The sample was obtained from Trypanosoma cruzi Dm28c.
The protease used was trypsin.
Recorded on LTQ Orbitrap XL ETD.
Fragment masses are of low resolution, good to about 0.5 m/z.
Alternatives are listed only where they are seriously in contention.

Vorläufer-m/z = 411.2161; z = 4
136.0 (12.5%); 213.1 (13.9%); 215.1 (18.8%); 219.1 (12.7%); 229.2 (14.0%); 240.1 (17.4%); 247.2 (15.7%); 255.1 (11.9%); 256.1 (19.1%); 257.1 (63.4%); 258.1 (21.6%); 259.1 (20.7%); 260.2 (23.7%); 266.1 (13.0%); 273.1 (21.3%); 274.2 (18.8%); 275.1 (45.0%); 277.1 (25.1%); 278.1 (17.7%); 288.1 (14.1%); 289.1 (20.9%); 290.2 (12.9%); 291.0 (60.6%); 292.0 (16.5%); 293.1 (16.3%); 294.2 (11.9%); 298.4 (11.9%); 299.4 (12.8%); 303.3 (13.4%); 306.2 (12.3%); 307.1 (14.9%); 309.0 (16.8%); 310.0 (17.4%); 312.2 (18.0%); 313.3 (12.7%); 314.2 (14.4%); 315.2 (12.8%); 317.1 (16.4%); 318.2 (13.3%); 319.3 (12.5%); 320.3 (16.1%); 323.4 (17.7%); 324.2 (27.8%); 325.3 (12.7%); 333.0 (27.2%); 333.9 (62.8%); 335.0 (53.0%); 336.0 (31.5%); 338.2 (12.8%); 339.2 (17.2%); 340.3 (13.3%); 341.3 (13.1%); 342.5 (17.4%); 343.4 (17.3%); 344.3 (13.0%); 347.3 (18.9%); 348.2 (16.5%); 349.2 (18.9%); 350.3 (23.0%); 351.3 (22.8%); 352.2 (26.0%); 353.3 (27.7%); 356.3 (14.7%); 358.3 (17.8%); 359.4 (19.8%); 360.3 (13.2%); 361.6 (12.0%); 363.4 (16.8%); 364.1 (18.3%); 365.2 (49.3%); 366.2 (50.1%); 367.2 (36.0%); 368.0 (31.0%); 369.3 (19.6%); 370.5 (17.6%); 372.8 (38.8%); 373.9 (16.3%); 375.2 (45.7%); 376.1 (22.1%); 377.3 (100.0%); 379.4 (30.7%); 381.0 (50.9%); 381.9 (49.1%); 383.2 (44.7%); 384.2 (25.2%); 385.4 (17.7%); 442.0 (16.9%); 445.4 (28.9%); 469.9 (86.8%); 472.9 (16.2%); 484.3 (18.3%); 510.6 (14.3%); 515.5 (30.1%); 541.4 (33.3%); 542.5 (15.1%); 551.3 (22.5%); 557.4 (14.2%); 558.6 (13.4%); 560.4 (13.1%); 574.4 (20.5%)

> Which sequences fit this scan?
#1 RVEVGYNAPVSHSAR (confidence 0.95)

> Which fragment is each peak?
333.0 = y3+, 377.3 = y7++, 469.9 = y9++, 551.3 = y10++, 256.1 = b2+, 541.4 = b5+, 136.0 = immonium Y, 542.5 = b5+ M+1

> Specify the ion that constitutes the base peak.
m/z 377.3 is assigned as y7++, that is, the last 7 residues (PVSHSAR), charge 2+.